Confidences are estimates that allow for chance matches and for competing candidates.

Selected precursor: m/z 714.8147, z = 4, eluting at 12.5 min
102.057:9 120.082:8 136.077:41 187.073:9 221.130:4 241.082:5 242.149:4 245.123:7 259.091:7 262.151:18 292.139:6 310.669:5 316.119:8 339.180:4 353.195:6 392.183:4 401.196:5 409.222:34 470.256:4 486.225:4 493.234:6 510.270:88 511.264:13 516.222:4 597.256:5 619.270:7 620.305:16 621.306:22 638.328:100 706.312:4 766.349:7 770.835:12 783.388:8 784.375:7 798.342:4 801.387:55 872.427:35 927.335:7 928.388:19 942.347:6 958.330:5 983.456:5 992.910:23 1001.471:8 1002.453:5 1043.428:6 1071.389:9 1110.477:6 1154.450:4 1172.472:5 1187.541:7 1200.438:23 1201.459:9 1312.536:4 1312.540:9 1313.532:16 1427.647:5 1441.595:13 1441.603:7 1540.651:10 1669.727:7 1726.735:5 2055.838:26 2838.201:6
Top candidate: MDRC(+305.07)FLELQVEGEEAYQTFSR 0.80
Identified fragments: y(2) 262.151, y(3) 409.222, y(4) 510.270, y(5) 638.328, y(6) 801.387, y(6)²⁺ 401.196, y(7) 872.427, y(8) 1001.471, y(10) 1187.541, b(5) 958.330, b(6) 1071.389, b(7) 1200.438, b(8) 1313.532, b(9) 1441.595, b(10) 1540.651, b(10)²⁺ 770.835, b(11) 1669.727, b(12) 1726.735, b(13)²⁺ 928.388, b(14)²⁺ 992.910, b(15) 2055.838, y(2)-NH3 245.123, y(4)-NH3 493.234, y(5)-H2O 620.305, y(5)-NH3 621.306, y(6)-H2O 783.388, y(6)-NH3 784.375, y(8)-H2O 983.456, int. EG 187.073, int. EE-H2O 241.082, int. LQ 242.149, int. EE 259.091, imm(F) 120.082, imm(Y) 136.077

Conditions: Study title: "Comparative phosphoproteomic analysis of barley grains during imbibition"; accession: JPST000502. Experimental condition: organism: Hordeum vulgare; strain: Golden Promise; material: embryo; extract: phosphopeptide enrichment (HAMMOC, titania). The digest was prepared with trypsin. The peptides were measured on TripleTOF 5600.